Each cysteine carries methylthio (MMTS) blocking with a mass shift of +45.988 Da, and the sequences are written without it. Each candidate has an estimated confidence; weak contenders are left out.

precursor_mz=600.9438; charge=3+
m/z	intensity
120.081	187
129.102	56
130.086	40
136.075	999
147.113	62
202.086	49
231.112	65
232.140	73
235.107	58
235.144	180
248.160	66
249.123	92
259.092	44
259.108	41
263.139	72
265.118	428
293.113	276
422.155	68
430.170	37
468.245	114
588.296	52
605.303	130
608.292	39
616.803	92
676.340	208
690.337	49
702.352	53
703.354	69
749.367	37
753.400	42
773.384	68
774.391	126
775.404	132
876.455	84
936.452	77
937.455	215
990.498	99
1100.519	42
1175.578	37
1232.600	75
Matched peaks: 147.113 -> y1, 248.160 -> y2, 468.245 -> y4, 605.303 -> y5, 676.340 -> y6, 775.404 -> y7, 876.455 -> y8, 990.498 -> y9, 1175.578 -> y12, 588.296 -> y12^2, 1232.600 -> y13, 616.803 -> y13^2, 690.337 -> y14^2, 293.113 -> b2, 422.155 -> b3, 129.102 -> y1-18, 130.086 -> y1-17, 608.292 -> y13-17^2, 265.118 -> a2, 259.092 -> int EE, 120.081 -> imm F, 136.075 -> imm Y
Best match: YEEFGGGANTVAHGYTK - very high, 99%
Precursor mass error: -1.1 ppm
Protein match: Uncharacterized protein (AXG93_3102s1480, A0A176W9S1)
Residues: 157-173
Neutral mass: 1799.810 Da
Peptide ends: one end was not made by the enzyme

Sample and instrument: Source species: Marchantia polymorpha. The proteins underwent trypsin digestion. MS/MS on Orbitrap Exploris 480, fragmentation by HCD.